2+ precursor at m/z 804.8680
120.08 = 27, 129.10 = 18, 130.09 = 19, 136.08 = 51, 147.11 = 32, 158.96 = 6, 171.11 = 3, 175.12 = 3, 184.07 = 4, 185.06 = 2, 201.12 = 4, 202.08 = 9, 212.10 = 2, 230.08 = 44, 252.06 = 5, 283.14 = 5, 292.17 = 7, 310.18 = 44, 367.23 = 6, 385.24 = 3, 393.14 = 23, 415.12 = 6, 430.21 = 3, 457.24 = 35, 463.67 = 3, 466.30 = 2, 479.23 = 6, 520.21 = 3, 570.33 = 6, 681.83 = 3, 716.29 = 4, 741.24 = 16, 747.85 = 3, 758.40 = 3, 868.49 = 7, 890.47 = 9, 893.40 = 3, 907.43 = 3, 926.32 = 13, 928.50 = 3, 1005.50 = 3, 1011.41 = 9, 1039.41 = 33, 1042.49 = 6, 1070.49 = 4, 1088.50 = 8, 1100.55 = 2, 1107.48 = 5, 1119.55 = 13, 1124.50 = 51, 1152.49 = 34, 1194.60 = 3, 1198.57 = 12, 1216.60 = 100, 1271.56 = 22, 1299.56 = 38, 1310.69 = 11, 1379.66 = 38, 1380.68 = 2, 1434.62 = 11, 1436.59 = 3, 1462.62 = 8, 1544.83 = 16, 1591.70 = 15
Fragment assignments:
m/z 120.08: imm. F
m/z 129.10: y1-H2O
m/z 130.09: y1-NH3
m/z 136.08: imm. Y
m/z 147.11: y1
m/z 202.08: a2
m/z 212.10: int. PN
m/z 230.08: b2
m/z 252.06: int. ND[Cation:Na]
m/z 292.17: y2-H2O
m/z 310.18: y2
m/z 393.14: b3
m/z 457.24: y3
m/z 570.33: y4
m/z 681.83: y11-NH3(2+)
m/z 741.24: b6
m/z 747.85: y12(2+)
m/z 868.49: y7
m/z 926.32: b8
m/z 1005.50: y8
m/z 1011.41: a9
m/z 1039.41: b9
m/z 1119.55: y9
m/z 1124.50: a10
m/z 1152.49: b10
m/z 1216.60: y10
m/z 1271.56: a11
m/z 1299.56: b11
m/z 1379.66: y11
m/z 1434.62: a12
m/z 1462.62: b12
Best hit: NDYPNDGQLIFYK + a sodium ion in place of a proton (+21.982 Da) (site open) (very likely)

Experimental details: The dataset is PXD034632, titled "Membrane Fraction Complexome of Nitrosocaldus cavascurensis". Sample species: Candidatus Nitrosocaldus cavascurensis. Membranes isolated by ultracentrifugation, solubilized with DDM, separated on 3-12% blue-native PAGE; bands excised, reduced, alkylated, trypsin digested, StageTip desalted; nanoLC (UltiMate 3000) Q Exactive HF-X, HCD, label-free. The sample: material: cell membrane fraction; medium: freshwater medium with 1 mM ammonium chloride and 1 mM pyruvate; setting: bioreactor batch culture at 68 °C, pH 7.0; extract: n-dodecyl-beta-D-maltoside solubilized membrane proteins, blue-native PAGE gel bands. Cleavage enzyme: trypsin. The software merged each recognised isotope cluster into one peak at charge 1.